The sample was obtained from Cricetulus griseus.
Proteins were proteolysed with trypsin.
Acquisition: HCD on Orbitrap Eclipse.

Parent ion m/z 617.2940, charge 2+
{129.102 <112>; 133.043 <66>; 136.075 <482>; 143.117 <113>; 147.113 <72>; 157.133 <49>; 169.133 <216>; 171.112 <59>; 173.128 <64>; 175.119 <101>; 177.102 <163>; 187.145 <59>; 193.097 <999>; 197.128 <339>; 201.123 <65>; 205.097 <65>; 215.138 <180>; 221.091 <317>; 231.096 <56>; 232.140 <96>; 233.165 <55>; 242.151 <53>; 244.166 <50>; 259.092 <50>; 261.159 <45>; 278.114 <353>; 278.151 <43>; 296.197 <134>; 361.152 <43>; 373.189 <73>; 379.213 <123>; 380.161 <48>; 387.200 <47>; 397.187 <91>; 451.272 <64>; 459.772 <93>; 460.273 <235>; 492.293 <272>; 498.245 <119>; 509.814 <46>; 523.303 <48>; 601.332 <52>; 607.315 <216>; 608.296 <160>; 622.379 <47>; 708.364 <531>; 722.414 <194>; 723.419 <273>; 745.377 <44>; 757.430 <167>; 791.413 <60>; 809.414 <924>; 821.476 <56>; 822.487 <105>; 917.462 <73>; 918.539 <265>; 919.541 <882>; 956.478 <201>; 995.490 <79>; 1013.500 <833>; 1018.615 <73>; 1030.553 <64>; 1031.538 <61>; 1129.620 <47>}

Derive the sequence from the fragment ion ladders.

Taking the precursor at m/z 617.2940 with its charge of 2+, we get a neutral mass of 1232.573 Da.

y series, read from the C-terminus, starting from water plus a proton (19.018):
y1 175.119: +156.101 = R
y2 232.140: +57.021 = G
y3 379.213: +147.073 = F
y4 492.293: +113.080 = L/I
y5 607.315: +115.022 = D
y6 708.364: +101.049 = T
y7 809.414: +101.050 = T
y8 956.478: +147.064 = F
y9 1013.500: +57.022 = G
Subtract the last y ion from the whole peptide (MH+): 220.08 = a gap that fits G + Y (order open)

b ions read from the N-terminal end; the starting point is a proton (1.007):
b2 221.091: +220.084 = a gap that fits G + Y (order open)
b3 278.114: +57.023 = G

The steps fix [220.084 Da]GFTTDLFGR, where a mass stands for residues that they leave open. Mass does not tell L from I, so L stands for either.

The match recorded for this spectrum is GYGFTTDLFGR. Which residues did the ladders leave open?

- GY: calculated 220.085, observed 220.084
Calculated mass 1232.583 Da; observed 1232.573 Da.

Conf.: secure
Marked peaks: 175.119 y1, 232.140 y2, 379.213 y3, 492.293 y4, 607.315 y5, 708.364 y6, 809.414 y7, 956.478 y8, 1013.500 y9, 221.091 b2, 278.114 b3, 791.413 y7-H2O, 995.490 y9-H2O, 498.245 y9-H2O^2, 193.097 a2, 608.296 precursor-H2O^2, 177.102 int(GF-CO), 205.097 int(GF), 233.165 int(LF-CO), 261.159 int(LF), 136.075 imm(Y)